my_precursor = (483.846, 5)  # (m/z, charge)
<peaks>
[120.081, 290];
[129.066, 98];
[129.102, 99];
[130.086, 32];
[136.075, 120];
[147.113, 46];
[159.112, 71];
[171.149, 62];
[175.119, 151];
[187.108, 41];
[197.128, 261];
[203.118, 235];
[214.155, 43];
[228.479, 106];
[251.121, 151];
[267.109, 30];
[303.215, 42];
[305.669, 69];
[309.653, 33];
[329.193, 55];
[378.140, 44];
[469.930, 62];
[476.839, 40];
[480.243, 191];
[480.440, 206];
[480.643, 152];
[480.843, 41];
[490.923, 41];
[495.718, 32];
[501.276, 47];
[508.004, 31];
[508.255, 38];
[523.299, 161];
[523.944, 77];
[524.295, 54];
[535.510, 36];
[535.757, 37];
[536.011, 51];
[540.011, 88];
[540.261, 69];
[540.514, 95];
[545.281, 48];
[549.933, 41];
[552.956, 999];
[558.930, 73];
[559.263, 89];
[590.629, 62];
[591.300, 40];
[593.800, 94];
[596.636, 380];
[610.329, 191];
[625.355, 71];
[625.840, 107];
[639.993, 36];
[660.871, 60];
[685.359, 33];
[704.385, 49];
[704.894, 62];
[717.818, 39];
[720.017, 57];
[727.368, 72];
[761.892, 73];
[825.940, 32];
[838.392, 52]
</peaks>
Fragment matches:
| m/z | ion |
|---|---|
| 175.119 | y1 +R |
| 303.215 | y2 +K |
| 523.299 | y4 +GY |
| 610.329 | y5 +S |
| 305.669 | y5++ |
| 625.355 | y10++ |
| 660.871 | y11++ +A |
| 704.385 | y12++ +S |
| 469.930 | y12+++ |
| 761.892 | y13++ +D |
| 825.940 | y14++ +Q |
| 309.653 | b5-H2O++ |
| 495.718 | b8-H2O++ |
| 838.392 | b14-NH3++ |
| 214.155 | a2 |
| 480.243 | precursor-H2O^5 |
| 480.440 | precursor-NH3^5 |
| 508.255 | internal IQEH |
| 136.075 | imm. Y |
| 480.643 | precursor-NH3^5 isotope |
| 480.843 | precursor-NH3^5 2nd isotope |
Assignment: QIQEHEQDSALREQLSGYKR
Chance of being right: 90%
Theoretical neutral mass: 2414.1938 Da
Explained intensity: 29%
Bonds covered: 9 of 19
Measured neutral mass: 2414.194 Da

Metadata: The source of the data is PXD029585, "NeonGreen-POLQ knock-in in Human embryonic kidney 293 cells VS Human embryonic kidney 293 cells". The biological material was derived from Homo sapiens. Sample conditions: strain: HEK-293T; material: nuclear extract; extract: mNeonGreen-Trap immunoprecipitation. Cleavage enzyme: trypsin. Instrument: Orbitrap Exploris 480 (fragmentation by HCD).